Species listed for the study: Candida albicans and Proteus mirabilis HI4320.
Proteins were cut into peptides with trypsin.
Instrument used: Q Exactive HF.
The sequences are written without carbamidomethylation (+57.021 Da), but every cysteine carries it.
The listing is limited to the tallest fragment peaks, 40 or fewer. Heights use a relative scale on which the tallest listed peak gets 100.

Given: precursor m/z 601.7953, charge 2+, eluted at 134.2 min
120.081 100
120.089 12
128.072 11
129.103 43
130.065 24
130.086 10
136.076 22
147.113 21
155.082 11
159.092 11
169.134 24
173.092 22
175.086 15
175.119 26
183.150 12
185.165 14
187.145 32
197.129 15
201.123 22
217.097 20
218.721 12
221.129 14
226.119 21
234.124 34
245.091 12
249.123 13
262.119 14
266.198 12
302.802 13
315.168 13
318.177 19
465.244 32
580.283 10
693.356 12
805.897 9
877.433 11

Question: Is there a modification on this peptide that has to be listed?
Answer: Negative.

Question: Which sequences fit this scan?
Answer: NFTFLDFGNK
Conf.: 0.99

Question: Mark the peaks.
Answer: imm. F (120.081) | y1-H2O+ (129.103) | y1-NH3+ (130.086) | y1+ (147.113) | a2+ (234.124) | b2-NH3+ (245.091) | b2+ (262.119) | y3+ (318.177) | y4+ (465.244) | y6+ (693.356)

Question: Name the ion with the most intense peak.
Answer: The annotation at m/z 120.081 is imm. F, which stands for the immonium ion of phenylalanine.

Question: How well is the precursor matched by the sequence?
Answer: The m/z should be 601.7957 in theory, so the error is -0.6 ppm.

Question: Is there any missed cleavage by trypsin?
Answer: No missed sites.

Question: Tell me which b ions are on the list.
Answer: b2.